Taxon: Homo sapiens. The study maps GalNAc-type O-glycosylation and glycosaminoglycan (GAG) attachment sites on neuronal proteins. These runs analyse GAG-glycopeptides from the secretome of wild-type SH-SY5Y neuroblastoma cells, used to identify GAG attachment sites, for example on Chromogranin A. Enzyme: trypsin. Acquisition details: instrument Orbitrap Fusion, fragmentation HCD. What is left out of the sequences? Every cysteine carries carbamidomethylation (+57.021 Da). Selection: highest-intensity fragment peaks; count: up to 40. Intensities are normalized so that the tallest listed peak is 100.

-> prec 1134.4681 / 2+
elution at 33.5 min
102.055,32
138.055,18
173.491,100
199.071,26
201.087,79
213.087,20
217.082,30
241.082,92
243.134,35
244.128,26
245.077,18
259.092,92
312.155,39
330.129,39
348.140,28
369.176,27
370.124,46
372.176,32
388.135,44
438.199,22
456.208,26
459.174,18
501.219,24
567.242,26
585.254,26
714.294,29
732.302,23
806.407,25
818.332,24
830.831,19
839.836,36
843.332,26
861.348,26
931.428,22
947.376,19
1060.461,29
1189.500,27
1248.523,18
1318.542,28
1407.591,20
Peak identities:
102.06: a1+
199.07: b2-H2O+
201.09: y2-H2O+
217.08: b2+
241.08: EE-H2O internal
243.13: EL internal
244.13: KD internal
245.08: DE internal
259.09: EE internal
312.16: b3-H2O+
330.13: y3-H2O+
348.14: y3+
369.18: b4-H2O+
370.12: EEE-H2O internal
372.18: ELE internal
388.14: EEE internal
456.21: b5-H2O+
459.17: y4-H2O+
501.22: ELEE internal
585.25: b6-H2O+
714.29: b7-H2O+
732.30: b7+
830.83: b15-H2O++
839.84: b15++
843.33: b8-H2O+
861.35: b8+
1248.52: b12+
1407.59: y12+
Top candidate: ESLGSEEESGKDWDELEEEA
Confidence in the match: probable, 90%
Chemical formula: C93H138N22O44
Precursor error: -0.9 ppm
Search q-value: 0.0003
From protein: FACT complex subunit SPT16 (SUPT16H, Q9Y5B9)
Position in protein: 978-997
Organism: Homo sapiens
Precursor neutral mass: 2266.922 Da
Order taken from the database: E1-S2, L3-E7, S9-D12, W13-E15, L16-E17, E18-A20